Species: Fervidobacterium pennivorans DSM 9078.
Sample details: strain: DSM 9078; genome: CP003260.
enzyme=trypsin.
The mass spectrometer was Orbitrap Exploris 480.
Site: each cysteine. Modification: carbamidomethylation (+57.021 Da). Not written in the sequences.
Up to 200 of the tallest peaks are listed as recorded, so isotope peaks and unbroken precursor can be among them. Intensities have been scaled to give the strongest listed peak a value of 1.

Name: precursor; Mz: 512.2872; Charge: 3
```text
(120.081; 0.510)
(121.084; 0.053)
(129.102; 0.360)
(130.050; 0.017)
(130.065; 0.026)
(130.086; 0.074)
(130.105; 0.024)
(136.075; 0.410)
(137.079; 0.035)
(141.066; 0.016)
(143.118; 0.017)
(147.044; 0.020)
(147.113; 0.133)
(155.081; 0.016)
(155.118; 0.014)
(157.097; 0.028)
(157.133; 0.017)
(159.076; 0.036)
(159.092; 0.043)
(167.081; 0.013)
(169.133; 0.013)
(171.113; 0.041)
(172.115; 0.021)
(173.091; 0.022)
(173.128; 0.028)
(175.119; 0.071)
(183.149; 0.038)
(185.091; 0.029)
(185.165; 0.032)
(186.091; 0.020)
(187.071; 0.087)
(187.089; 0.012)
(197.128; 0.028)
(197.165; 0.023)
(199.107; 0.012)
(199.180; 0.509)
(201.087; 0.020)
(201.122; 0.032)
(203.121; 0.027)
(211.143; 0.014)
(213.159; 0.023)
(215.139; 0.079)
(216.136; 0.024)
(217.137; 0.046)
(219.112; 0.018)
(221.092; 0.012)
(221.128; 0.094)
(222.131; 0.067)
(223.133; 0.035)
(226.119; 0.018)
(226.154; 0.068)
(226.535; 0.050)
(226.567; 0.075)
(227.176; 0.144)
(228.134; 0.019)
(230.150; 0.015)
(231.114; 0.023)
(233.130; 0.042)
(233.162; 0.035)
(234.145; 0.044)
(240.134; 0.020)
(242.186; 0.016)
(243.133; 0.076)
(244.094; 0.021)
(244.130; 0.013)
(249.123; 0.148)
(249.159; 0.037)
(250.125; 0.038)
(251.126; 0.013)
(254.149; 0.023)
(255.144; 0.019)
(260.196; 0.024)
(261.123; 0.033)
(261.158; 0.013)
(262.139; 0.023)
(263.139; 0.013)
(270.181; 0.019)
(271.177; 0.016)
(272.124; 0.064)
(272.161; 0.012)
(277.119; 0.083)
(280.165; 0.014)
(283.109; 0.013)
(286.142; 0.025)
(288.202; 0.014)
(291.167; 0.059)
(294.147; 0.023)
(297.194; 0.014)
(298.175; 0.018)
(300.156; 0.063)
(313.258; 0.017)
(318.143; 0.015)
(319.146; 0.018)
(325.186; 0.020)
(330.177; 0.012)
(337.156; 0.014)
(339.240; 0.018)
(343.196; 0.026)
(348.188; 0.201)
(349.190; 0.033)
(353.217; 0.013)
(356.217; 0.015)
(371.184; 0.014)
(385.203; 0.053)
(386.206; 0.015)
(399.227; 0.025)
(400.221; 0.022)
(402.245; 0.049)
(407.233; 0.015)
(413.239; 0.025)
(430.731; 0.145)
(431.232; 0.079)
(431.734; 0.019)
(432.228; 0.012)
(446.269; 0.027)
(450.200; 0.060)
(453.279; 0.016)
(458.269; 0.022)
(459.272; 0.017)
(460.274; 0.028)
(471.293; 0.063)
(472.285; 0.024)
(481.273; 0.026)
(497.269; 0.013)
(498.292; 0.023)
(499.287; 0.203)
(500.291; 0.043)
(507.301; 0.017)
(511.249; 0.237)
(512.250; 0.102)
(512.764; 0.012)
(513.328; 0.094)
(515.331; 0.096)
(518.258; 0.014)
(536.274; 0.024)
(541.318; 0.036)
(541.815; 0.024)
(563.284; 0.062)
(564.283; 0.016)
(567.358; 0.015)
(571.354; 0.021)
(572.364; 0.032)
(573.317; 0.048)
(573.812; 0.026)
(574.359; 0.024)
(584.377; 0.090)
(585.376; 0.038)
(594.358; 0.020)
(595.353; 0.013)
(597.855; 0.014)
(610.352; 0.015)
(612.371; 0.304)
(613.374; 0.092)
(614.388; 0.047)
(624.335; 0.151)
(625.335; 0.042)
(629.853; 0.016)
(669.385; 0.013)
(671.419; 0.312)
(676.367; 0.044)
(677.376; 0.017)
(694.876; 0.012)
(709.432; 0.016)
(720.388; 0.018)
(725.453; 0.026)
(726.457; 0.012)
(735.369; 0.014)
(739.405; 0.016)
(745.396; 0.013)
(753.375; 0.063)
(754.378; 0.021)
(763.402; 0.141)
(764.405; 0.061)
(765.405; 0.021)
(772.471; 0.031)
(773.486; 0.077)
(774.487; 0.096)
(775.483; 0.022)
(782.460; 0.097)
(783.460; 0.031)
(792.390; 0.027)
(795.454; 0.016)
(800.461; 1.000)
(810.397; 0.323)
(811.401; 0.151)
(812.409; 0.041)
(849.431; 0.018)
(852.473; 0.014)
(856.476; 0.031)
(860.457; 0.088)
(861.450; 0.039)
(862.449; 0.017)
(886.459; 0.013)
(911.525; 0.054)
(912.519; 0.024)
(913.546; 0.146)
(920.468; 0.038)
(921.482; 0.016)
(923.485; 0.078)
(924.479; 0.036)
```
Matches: {"KVDGVILGELYGGSK": "very strong"}
Calculated monoisotopic mass: 1533.8403 Da
Matched intensity: 31%
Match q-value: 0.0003
Taxon: Fervidobacterium pennivorans
Measured neutral mass: 1533.840 Da
Fragment matches:
y1-H2O	129.102
y1-NH3	130.086
imm(Y)	136.075
imm(Y) isotope	137.079
y1	147.113
b2-NH3	211.143
y2-H2O	216.136
y2	234.145
int(GVI)	270.181
int(VDG)	272.124
y3	291.167
b6-NH3(2+)	298.175
int(LGE)	300.156
b3-H2O	325.186
y4-H2O	330.177
b3	343.196
y4	348.188
y4 isotope	349.190
b4	400.221
int(ILGE)	413.239
a5	471.293
b5-H2O	481.273
b5	499.287
b5 isotope	500.291
a6	584.377
a6 isotope	585.376
b6-H2O	594.358
b6-NH3	595.353
b6	612.371
b6 isotope	613.374
y6	624.335
y6 isotope	625.335
b14(2+)	694.876
b7	725.453
b7 isotope	726.457
y7-H2O	735.369
y7	753.375
y7 isotope	754.378
y8-H2O	792.390
y8	810.397
y8 isotope	811.401
y8 2nd isotope	812.409
b9	911.525
y9	923.485